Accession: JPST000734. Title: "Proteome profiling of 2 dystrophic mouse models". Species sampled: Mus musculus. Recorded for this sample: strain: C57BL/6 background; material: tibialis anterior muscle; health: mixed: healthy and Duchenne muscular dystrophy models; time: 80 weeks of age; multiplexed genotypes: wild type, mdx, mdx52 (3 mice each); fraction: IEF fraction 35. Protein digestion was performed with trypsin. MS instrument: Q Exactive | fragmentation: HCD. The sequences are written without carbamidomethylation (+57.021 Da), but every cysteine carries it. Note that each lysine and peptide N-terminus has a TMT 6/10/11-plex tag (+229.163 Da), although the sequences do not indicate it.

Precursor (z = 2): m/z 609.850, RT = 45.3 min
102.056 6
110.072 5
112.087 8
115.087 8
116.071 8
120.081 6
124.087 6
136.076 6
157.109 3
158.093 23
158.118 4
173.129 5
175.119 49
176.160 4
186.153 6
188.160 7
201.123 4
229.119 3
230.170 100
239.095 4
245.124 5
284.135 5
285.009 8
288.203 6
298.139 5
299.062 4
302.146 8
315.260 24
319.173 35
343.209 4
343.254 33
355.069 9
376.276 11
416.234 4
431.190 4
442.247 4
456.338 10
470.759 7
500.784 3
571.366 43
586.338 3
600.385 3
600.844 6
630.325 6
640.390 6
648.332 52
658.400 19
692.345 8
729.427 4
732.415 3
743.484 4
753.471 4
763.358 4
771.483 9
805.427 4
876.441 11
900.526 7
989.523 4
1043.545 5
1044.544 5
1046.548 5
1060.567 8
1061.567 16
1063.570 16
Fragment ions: 175.119 = y1, 319.173 = y3, 648.332 = y6, 763.358 = y7, 876.441 = y8, 343.254 = b1, 456.338 = b2, 571.366 = b3, 658.400 = b4, 771.483 = b5, 900.526 = b6, 157.109 = y1-H2O, 158.093 = y1-NH3, 245.124 = y2-NH3, 302.146 = y3-NH3, 431.190 = y4-NH3, 630.325 = y6-H2O, 640.390 = b4-H2O, 753.471 = b5-H2O, 315.260 = a1, 743.484 = a5, 600.844 = prec-H2O(2+), 173.129 = internal SL-CO, 201.123 = internal SL, 229.119 = internal LD, 102.056 = imm E, 112.087 = imm R-NH3, 230.170 = intact tag
Putative peptide: ILDSLEGSR
Posterior probability: 99%
Chemical formula: C49[13C]4H92N13[15N]O18
Monoisotopic mass: 1217.6819 Da
Share of listed intensity explained: 69%
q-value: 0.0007
Neutral mass: 1217.685 Da